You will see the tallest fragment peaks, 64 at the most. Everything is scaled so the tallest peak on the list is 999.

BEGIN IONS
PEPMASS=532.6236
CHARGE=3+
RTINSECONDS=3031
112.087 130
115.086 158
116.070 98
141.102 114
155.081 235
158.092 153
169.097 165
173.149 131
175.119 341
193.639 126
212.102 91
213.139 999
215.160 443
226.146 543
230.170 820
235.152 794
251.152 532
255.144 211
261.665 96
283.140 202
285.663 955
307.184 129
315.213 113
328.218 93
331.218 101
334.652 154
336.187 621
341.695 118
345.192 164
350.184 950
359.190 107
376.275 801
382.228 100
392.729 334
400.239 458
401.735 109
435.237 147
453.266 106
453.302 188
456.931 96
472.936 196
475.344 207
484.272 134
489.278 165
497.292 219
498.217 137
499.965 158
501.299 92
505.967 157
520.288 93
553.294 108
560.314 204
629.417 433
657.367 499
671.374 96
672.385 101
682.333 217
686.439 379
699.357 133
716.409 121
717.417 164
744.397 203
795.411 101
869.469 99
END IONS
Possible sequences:
* (+229.16)-RDS(+79.97)ELGPGVK(+229.16)	99%
Mods: a TMT 6/10/11-plex tag on the N-terminus, phosphorylation on S3 and a TMT 6/10/11-plex tag on K10
Precursor error: +0.3 ppm
Intensity explained: 39%
Organism: Homo sapiens
Neutral mass: 1594.849 Da
Assignments: 376.275 y1 +K(+229.16), 475.344 y2 +V, 629.417 y4 +PG, 315.213 y4++, 686.439 y5 +G, 193.639 b1++ +(+229.16)-R, 501.299 b2 +D, 251.152 b2++, 334.652 b3++ +S(+79.97), 484.272 b2-NH3, 285.663 b3-H3PO4++, 699.357 b4-H3PO4, 350.184 b4-H3PO4++, 869.469 b6-H3PO4, 435.237 b6-H3PO4++, 499.965 precursor-H3PO4+++, 212.102 internal GPG, 112.087 imm. R-NH3, 230.170 intact tag

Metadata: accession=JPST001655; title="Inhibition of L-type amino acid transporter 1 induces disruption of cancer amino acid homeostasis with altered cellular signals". Taxonomy: Homo sapiens. Sample conditions: material: biliary tract cancer cells; strain: KKU-100; time: 15 min; extract: Fe(III)-IMAC phosphopeptide enrichment. The peptides come from proteins digested with trypsin. The instrument was Q Exactive.